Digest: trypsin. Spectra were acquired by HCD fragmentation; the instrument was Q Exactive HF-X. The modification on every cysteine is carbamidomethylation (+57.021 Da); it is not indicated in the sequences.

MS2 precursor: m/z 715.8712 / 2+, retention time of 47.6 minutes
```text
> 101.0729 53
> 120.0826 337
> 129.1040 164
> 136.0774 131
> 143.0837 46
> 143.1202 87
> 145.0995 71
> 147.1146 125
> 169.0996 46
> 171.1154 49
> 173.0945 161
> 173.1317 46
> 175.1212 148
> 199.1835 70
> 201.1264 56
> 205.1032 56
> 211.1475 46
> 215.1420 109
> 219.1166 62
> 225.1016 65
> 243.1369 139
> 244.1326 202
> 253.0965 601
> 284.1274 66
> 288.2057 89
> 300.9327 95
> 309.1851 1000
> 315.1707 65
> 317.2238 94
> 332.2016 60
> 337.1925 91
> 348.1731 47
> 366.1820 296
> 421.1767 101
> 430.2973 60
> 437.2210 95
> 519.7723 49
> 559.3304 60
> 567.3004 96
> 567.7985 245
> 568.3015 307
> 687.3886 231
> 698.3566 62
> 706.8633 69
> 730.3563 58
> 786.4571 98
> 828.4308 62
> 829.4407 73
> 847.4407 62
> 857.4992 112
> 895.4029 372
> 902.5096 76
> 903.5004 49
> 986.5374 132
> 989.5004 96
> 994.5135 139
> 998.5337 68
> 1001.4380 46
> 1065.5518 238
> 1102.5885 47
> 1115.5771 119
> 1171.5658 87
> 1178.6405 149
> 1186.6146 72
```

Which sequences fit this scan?
1) DHLAFCQEIGLK (firm)

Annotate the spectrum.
{"Q immonium": 101.0729, "F immonium": 120.0826, "y1-H2O+": 129.1040, "y1+": 147.1146, "a2+": 225.1016, "b2+": 253.0965, "y3+": 317.2238, "int LAF": 332.2016, "b3-H2O+": 348.1731, "b3+": 366.1820, "b4+": 437.2210, "precursor-H2O++": 706.8633, "y7-H2O+": 829.4407, "y7+": 847.4407, "y8+": 994.5135, "b8+": 1001.4380, "y9+": 1065.5518, "y10+": 1178.6405}